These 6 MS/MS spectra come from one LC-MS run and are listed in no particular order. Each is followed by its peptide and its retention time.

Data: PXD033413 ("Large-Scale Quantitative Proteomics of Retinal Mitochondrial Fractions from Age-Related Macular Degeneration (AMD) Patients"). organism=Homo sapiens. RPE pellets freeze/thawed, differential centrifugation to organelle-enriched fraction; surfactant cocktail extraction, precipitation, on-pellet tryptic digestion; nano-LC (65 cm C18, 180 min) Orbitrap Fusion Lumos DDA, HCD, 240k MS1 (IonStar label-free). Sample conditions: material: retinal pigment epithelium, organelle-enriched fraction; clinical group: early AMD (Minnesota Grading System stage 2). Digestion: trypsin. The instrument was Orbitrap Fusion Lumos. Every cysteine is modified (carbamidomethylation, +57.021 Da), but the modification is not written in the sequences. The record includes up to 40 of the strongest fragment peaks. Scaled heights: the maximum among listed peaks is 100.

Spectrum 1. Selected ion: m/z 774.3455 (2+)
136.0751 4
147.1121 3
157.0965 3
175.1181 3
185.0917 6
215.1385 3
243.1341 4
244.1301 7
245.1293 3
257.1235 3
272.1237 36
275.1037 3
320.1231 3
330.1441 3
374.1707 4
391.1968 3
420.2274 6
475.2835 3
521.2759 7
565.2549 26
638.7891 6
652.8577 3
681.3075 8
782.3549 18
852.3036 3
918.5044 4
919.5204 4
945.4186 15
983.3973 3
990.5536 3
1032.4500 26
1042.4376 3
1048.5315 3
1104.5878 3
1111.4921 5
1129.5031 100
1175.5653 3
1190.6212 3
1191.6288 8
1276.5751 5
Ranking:
* GDVFPSYTCTCLK, 99%
Fragment ions: 1129.5031 y9, 272.1237 b3, 1032.4500 y8, 565.2549 y9++, 782.3549 y6, 945.4186 y7, 681.3075 y5, 244.1301 a3, 521.2759 y4, 638.7891 y10++, 185.0917 internal PS, 420.2274 y3, 1111.4921 y9-H2O, 1276.5751 y10, 136.0751 imm Y, 157.0965 internal PS-CO, 245.1293 internal FP, 147.1121 y1
Recorded at 70.6 min

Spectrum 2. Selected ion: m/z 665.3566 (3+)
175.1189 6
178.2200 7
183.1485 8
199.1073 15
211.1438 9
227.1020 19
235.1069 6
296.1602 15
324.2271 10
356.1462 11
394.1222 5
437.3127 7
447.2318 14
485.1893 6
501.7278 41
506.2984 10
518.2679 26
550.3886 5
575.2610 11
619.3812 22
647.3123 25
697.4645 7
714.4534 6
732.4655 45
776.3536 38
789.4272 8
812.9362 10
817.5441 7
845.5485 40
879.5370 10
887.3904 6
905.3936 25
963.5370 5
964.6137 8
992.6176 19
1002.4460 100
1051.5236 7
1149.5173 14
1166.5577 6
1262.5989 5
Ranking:
* LPPTPLLLFPEEEATNGR, 99%
Fragment ions: 1002.4460 y9, 732.4655 b7, 501.7278 y9++, 845.5485 b8, 776.3536 y7, 518.2679 y5, 905.3936 y8, 647.3123 y6, 619.3812 b6, 992.6176 b9, 227.1020 internal PE, 296.1602 internal PPT, 199.1073 internal PT, 1149.5173 y10, 447.2318 y4, 356.1462 internal PEE, 575.2610 y10++, 506.2984 b5, 324.2271 internal PLL, 211.1438 b2, 183.1485 a2, 437.3127 internal PLLL, 175.1189 y1, 485.1893 internal PEEE, 714.4534 b7-H2O, 887.3904 y8-H2O, 1262.5989 y11
Recorded at 138.9 min

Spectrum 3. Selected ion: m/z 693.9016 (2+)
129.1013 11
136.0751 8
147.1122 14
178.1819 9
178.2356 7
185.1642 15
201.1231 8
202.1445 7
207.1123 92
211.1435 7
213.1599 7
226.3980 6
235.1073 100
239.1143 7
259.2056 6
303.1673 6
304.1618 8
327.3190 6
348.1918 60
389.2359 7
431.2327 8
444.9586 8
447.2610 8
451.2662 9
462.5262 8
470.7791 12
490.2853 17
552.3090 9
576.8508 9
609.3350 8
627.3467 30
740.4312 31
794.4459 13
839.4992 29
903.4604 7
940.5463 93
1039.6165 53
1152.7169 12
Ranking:
* SFLVTVIHTLEK, 99%
Fragment ions: 235.1073 b2, 940.5463 y8, 207.1123 a2, 348.1918 b3, 1039.6165 y9, 740.4312 y6, 627.3467 y5, 839.4992 y7, 490.2853 y4, 185.1642 internal LV-CO, 147.1122 y1, 470.7791 y8++, 129.1013 y1-H2O, 451.2662 internal TVIH, 576.8508 y10++, 201.1231 internal VT, 447.2610 b4, 609.3350 y5-H2O, 389.2359 y3, 239.1143 internal HT, 213.1599 internal LV
Recorded at 114.8 min

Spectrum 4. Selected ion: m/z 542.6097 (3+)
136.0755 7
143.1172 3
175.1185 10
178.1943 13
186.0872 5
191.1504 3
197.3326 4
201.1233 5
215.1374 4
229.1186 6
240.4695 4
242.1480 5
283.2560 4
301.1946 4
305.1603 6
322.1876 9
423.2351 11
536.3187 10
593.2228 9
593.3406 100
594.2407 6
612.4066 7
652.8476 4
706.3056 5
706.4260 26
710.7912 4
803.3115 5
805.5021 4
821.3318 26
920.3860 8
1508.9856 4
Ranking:
* YGQEDIDVIGLTFR, 99%
Fragment ions: 593.3406 y5, 821.3318 b7, 706.4260 y6, 423.2351 y3, 175.1185 y1, 536.3187 y4, 593.2228 b5, 322.1876 y2, 136.0755 imm Y, 229.1186 internal DI, 305.1603 y2-NH3, 201.1233 internal DI-CO, 706.3056 b6, 186.0872 internal GQ, 215.1374 internal LT
Recorded at 119.7 min

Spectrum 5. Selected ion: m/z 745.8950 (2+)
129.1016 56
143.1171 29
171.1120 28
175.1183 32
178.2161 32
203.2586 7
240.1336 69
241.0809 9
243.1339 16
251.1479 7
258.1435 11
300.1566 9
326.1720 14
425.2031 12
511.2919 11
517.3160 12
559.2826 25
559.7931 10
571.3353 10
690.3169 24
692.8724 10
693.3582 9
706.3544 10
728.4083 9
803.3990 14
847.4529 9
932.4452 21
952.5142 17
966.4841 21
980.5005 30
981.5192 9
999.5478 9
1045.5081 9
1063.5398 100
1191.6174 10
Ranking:
* AVEKPPQTEHIEL, 99%
Fragment ions: 1063.5398 y9, 980.5005 b9, 143.1171 a2, 171.1120 b2, 559.2826 b10++, 690.3169 internal PPQTEH, 966.4841 y8, 243.1339 y2-H2O, 300.1566 b3
Recorded at 44.2 min

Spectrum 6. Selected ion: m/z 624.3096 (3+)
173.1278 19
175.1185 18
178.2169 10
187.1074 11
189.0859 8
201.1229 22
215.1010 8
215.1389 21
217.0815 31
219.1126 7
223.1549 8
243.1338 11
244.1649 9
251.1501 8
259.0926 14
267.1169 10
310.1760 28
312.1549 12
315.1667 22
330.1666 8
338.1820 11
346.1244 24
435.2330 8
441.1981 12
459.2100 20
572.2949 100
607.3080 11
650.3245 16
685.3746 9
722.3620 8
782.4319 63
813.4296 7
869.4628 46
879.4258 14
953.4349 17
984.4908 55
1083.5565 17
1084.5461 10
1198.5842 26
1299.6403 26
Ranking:
* ISEELTDVDSPLPHYR, 99%
Fragment ions: 572.2949 b5, 782.4319 y6, 984.4908 y8, 869.4628 y7, 217.0815 internal SE, 1299.6403 b12, 1198.5842 y10, 346.1244 internal SEE, 201.1229 b2, 215.1389 internal LT, 459.2100 b4, 173.1278 a2, 175.1185 y1, 1083.5565 y9, 650.3245 y11++, 259.0926 internal EE, 879.4258 y15++, 312.1549 b3-H2O, 441.1981 b4-H2O, 338.1820 y2, 243.1338 internal EL, 187.1074 internal DV-CO, 685.3746 y5, 330.1666 b3, 435.2330 y7++, 189.0859 internal SE-CO, 215.1010 internal DV
Recorded at 70.2 min